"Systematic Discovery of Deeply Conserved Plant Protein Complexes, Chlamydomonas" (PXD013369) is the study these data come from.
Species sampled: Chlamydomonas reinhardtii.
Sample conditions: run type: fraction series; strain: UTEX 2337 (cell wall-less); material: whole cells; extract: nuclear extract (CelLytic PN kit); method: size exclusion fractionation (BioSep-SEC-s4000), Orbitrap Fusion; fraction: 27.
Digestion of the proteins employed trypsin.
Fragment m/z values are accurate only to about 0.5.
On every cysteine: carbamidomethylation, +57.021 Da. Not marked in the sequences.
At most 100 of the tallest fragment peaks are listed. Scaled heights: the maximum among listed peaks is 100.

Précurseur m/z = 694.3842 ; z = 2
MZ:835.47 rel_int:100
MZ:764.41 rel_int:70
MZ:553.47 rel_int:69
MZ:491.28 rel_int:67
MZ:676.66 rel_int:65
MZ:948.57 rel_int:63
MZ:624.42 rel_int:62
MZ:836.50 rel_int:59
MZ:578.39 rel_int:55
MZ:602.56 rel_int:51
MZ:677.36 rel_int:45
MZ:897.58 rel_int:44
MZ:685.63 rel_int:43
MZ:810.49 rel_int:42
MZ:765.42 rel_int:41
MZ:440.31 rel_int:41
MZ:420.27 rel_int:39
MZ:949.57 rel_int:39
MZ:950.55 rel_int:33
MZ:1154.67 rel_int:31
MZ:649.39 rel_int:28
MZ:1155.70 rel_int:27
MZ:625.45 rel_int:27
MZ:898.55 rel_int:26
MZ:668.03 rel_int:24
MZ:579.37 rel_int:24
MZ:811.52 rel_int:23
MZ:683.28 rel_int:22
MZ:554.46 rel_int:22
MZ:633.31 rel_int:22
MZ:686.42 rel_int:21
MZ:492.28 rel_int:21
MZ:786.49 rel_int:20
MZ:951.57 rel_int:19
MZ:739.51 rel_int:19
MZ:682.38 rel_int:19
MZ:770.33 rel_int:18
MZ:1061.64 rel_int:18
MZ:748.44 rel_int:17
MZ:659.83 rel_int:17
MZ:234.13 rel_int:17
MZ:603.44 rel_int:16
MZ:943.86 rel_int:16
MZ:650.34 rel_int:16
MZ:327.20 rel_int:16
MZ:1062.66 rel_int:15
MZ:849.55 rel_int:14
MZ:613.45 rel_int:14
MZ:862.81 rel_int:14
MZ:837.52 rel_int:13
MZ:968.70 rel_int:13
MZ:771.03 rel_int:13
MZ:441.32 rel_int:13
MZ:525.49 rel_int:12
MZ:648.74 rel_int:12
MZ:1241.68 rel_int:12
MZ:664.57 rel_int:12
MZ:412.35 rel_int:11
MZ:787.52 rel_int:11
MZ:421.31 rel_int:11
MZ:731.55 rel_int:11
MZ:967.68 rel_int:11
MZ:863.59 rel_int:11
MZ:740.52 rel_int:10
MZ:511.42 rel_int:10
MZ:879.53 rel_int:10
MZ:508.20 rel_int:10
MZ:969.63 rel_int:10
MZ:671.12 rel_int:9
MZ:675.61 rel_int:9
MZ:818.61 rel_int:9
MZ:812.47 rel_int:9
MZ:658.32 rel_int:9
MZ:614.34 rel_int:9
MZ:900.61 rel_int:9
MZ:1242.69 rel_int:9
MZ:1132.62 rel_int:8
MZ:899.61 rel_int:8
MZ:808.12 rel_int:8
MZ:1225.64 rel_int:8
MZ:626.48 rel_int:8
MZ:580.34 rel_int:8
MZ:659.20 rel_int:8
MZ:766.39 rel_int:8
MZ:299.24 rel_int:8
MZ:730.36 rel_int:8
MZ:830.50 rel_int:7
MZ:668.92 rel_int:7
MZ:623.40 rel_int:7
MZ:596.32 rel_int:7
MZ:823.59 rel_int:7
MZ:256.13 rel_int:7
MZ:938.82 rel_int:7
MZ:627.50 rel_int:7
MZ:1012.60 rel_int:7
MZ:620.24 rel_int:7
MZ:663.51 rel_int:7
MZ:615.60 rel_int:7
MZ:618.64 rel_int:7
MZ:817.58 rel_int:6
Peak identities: 835.47 -> y8 | 764.41 -> y7 | 553.47 -> b6 | 491.28 -> y4 | 948.57 -> y9 | 624.42 -> b7 | 836.50 -> y8 M+1 | 578.39 -> y5 | 897.58 -> b10 | 685.63 -> parent-H2O++ | 810.49 -> b9 | 765.42 -> y7 M+1 | 440.31 -> b5 | 420.27 -> y3 | 949.57 -> y9 M+1 | 1154.67 -> b12 | 649.39 -> y6 | 1155.70 -> b12 M+1 | 625.45 -> b7 M+1 | 898.55 -> b10 M+1 | 579.37 -> y5 M+1 | 811.52 -> b9 M+1 | 554.46 -> b6 M+1 | 492.28 -> y4 M+1 | 739.51 -> b8 | 1061.64 -> y10 | 234.13 -> y2 | 650.34 -> y6 M+1 | 327.20 -> b4 | 1062.66 -> y10 M+1 | 968.70 -> b11 | 441.32 -> b5 M+1 | 525.49 -> a6 | 1241.68 -> b13 | 412.35 -> a5 | 421.31 -> y3 M+1 | 740.52 -> b8 M+1 | 879.53 -> b10-H2O | 969.63 -> b11 M+1 | 1242.69 -> b13 M+1 | 1132.62 -> y11 | 299.24 -> a4 | 623.40 -> y12++ | 256.13 -> b3 | 817.58 -> y8-H2O
Putative peptide: AALALLADASAWSK (99%)
Calculated mass: 1386.7507 Da | Precursor error: +2.3 ppm | Share of listed intensity explained: 63% | Bond coverage: 12 of 13 | Protein: U3 small nucleolar RNA-associated protein 22 (CHLRE_07g332800v5, A0A2K3DK03) | Protein positions: 471-484 | Measured neutral mass: 1386.754 Da